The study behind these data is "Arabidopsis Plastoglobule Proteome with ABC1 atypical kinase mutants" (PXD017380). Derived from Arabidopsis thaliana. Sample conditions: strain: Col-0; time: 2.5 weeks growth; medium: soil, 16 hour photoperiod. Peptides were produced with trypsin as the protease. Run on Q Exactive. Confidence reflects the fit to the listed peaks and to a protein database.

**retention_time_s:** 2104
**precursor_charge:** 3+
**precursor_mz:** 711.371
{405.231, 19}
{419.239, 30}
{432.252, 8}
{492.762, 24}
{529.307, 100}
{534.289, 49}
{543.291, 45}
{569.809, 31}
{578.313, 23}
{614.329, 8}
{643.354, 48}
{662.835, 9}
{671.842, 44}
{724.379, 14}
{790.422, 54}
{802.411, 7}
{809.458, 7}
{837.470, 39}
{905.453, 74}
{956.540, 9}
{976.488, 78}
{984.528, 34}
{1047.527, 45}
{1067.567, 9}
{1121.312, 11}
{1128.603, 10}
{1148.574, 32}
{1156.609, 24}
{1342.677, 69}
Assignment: STHLRELFTAADFNPVSAR (0.99)
Theoretical neutral mass: 2131.0811 Da
Explained intensity: 95%
Bonds covered: 10 of 18
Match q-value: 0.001
Neutral mass: 2131.091 Da
Peak assignments:
419.239,b7^2+
432.252,y4
492.762,b8^2+
529.307,y5
534.289,b9-H2O^2+
543.291,b9^2+
569.809,b10-H2O^2+
578.313,b5-NH3
614.329,b11^2+
643.354,y6
662.835,b12-H2O^2+
671.842,b12^2+
724.379,b6
790.422,y7
802.411,b14^2+
837.470,b7
905.453,y8
956.540,a8
976.488,y9
984.528,b8
1047.527,y10
1067.567,b9-H2O
1148.574,y11
1156.609,b10
1342.677,b12